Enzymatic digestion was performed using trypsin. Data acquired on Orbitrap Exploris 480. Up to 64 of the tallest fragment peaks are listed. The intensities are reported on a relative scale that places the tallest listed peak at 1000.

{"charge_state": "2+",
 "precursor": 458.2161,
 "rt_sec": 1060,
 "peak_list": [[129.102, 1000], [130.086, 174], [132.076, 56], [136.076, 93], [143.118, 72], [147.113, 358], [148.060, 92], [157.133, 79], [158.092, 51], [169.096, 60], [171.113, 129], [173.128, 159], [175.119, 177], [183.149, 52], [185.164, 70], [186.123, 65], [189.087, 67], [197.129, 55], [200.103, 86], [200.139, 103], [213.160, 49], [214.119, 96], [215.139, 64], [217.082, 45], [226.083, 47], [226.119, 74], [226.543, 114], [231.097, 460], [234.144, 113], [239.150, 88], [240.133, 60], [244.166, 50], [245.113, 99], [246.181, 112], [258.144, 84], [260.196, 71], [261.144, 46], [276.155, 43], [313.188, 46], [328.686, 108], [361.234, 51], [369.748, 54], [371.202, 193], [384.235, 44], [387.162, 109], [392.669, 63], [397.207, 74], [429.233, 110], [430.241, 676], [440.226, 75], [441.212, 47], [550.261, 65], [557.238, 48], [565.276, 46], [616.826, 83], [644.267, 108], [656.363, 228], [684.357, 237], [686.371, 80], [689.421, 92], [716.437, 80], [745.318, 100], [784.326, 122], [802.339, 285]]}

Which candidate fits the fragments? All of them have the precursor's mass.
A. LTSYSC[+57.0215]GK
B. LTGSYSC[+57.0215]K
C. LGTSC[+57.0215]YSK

Option: C; peptide: LGTSC[+57.0215]YSK.

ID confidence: 0.99
Assignments: 129.102 [y1-H2O], 130.086 [y1-NH3], 136.076 [imm(Y)], 143.118 [a2], 147.113 [y1], 171.113 [b2], 234.144 [y2], 244.166 [a3], 392.669 [y7-H2O(2+)], 397.207 [y3], 557.238 [y4], 644.267 [y5], 745.318 [y6], 784.326 [y7-H2O], 802.339 [y7]